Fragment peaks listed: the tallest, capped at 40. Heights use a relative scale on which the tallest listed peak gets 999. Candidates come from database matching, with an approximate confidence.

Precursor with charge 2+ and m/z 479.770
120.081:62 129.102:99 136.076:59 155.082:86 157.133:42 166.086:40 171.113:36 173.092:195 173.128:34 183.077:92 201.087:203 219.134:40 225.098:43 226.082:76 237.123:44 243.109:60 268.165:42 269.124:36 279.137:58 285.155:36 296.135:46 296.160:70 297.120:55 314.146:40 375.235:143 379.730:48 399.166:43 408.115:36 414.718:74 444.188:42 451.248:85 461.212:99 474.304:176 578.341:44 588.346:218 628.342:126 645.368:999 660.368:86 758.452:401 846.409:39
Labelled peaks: 219.134 = y(2)+ +TV; 375.235 = y(3)+ +R; 474.304 = y(4)+ +V; 588.346 = y(5)+ +N; 645.368 = y(6)+ +G; 758.452 = y(7)+ +L; 379.730 = y(7)++; 201.087 = b(2)+ +EA; 628.342 = y(6)-NH3+; 183.077 = b(2)-H2O+; 296.160 = b(3)-H2O+; 173.092 = a(2)+; 171.113 = internal-LG; 285.155 = internal-LGN
Putative peptide: EALGNVRTV (high, 99%)
Chemical formula: C40H71N13O14
Theoretical neutral mass: 957.5243 Da
Bonds covered: 6 of 8
From protein: Mitochondrial potassium channel ATP-binding subunit (ABCB8, Q9NUT2)
Location: 336-344
Organism: Homo sapiens
Order not fixed by the main ion series: E1-A2, T8-V9

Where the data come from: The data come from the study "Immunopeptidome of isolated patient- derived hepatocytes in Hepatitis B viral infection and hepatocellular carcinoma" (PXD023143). Sample species: Homo sapiens. Sample conditions: extract: HLA-I bound peptides (immunoprecipitation). No protease digestion was performed before the peptides were measured. Mass spectrometer Orbitrap Fusion Lumos, fragmentation HCD.